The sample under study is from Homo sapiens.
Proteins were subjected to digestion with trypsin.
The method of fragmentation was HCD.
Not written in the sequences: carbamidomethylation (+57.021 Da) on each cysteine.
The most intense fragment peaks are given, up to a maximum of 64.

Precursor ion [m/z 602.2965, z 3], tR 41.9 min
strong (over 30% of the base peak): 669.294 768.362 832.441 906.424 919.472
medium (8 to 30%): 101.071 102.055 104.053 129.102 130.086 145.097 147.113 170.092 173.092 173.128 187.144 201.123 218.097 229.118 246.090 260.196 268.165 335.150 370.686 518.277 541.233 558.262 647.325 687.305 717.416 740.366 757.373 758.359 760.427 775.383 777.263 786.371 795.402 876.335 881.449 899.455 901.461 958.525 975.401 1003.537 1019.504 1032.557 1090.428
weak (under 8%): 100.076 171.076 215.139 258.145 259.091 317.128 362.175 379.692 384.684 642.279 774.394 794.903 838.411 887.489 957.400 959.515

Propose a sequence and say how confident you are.
ESADRQVLMQEEEIK (99%)

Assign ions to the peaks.
147.113 = y1 | 260.196 = y2 | 518.277 = y4 | 647.325 = y5 | 775.383 = y6 | 906.424 = y7 | 1019.504 = y8 | 794.903 = y13(2+) | 838.411 = y14(2+) | 687.305 = b6 | 786.371 = b7 | 899.455 = b8 | 129.102 = y1-H2O | 130.086 = y1-NH3 | 757.373 = y6-H2O | 758.359 = y6-NH3 | 541.233 = b5-H2O | 669.294 = b6-H2O | 335.150 = b6-H2O(2+) | 768.362 = b7-H2O | 384.684 = b7-H2O(2+) | 881.449 = b8-H2O | 102.055 = a1 | 101.071 = imm. Q | 104.053 = imm. M | 795.402 = y13(2+)+i

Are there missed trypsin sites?
Total missed: 1 (after R5).

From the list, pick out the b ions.
b6, b7 and b8.

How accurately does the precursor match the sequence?
Referenced to the computed m/z of 602.2964, the error is +0.2 ppm.